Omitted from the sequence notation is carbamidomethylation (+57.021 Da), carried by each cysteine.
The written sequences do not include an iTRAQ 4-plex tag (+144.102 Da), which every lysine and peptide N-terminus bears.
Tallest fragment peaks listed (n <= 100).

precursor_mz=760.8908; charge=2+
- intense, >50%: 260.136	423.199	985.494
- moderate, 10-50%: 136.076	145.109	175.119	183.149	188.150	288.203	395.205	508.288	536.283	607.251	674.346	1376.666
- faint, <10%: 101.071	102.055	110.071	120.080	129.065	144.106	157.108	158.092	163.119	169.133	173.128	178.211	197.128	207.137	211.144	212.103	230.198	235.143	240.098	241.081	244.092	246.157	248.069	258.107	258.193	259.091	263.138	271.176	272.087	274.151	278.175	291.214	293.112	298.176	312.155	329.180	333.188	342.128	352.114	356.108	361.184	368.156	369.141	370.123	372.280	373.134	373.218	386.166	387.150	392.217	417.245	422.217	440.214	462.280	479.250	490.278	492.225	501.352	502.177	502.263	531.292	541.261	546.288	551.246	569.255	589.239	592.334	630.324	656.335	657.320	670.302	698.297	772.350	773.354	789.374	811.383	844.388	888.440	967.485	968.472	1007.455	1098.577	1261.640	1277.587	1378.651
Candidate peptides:
1. DYIPVDQEELR: confident, 99%
Modifications: only the fixed ones
Mass error: +2.0 ppm
Intensity explained: 75%
Bond coverage: 10 of 10
From protein: Cytoplasmic dynein 1 heavy chain 1 (Dync1h1, Q9JHU4)
Residues: 2878-2888
Residues the ladder does not order: none
Fragment annotation:
y8	985.494
b2	423.199
b1	260.136
y5	674.346
y1	175.119
y2	288.203
a2	395.205
tag ion	145.109
a3	508.288
b3	536.283
Y immonium	136.076
internal IP-CO	183.149
internal PVD	312.155
internal PVDQE	569.255
y10	1261.640
y3	417.245
y9	1098.577
internal PVDQEE	698.297
internal QE-H2O	240.098
y7	888.440
y6	789.374
internal QE	258.107
internal PV-CO	169.133
y5-H2O	656.335
y1-NH3	158.092
internal PVDQ	440.214
y5-NH3	657.320
y8-NH3	968.472
internal EE-H2O	241.081
internal IP	211.144
internal PV	197.128
internal DQ	244.092
internal DQE	373.134
y2-NH3	271.176
internal DQEE	502.177
y8-H2O	967.485
internal EE	259.091
internal QEE	387.150
E immonium	102.055
y6-NH3	772.350
internal QEE-H2O	369.141
y4	546.288
Q immonium	101.071
y1-H2O	157.108

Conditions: The sample material stems from Mus musculus. Sample conditions: material: sperm; itraq mix: Cmtm4 knockout and wild type. Protease: trypsin. Run on Q Exactive.